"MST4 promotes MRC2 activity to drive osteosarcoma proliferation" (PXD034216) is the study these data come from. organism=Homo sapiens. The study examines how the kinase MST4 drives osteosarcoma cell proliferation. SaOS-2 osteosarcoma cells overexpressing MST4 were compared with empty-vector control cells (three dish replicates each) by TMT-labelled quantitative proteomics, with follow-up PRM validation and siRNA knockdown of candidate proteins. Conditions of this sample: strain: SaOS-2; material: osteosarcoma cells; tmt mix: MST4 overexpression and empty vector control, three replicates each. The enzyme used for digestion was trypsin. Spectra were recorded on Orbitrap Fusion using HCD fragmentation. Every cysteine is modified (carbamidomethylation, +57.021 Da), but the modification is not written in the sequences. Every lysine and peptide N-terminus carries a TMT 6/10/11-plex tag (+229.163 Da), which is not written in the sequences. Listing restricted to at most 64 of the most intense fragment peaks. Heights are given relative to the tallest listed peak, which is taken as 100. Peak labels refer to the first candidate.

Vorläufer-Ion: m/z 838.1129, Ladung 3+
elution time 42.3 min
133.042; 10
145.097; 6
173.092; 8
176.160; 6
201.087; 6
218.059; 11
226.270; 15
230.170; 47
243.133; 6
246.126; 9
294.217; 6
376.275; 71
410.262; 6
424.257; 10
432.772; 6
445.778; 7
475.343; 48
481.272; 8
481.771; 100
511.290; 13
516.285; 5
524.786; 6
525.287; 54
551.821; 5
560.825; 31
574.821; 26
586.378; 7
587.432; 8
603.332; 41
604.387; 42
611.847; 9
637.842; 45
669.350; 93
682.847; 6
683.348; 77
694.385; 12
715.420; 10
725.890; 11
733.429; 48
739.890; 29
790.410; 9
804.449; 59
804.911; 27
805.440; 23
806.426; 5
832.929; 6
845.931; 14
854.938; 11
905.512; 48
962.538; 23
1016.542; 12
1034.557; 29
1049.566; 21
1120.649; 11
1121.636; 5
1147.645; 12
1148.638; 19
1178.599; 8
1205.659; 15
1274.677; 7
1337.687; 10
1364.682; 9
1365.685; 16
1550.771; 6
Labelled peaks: 133.042 C(cam) immonium; 145.097 internal TA-CO; 173.092 internal TA; 201.087 internal AE; 218.059 internal GC; 230.170 whole tag; 243.133 internal LE; 294.217 b1++; 376.275 y1; 424.257 b3++; 475.343 y2; 481.771 b4++; 516.285 b5-H2O++; 525.287 b5++; 574.821 b6++; 586.378 y3-H2O; 587.432 b1; 603.332 b7++; 604.387 y3; 682.847 y10++; 683.348 b8++; 715.420 y4-H2O; 733.429 y4; 739.890 b9++; 845.931 b11-H2O++; 854.938 b11++; 905.512 y6; 962.538 b4; 1016.542 y7-H2O; 1034.557 y7; 1049.566 b5; 1120.649 a6; 1147.645 y8; 1148.638 b6; 1205.659 b7; 1337.687 a8; 1364.682 y10; 1365.685 b8
Candidates:
#1 KMEDSVGCLETAEEVK 99%
Backbone bonds with an ion: 14 of 15 | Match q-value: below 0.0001 | Protein match: Myosin-9 (MYH9, P35579) | Position in protein: 1372-1387 | Protein's organism: Homo sapiens | Observed mass: 2511.317 Da | Residues whose order the peaks leave open: M2-E3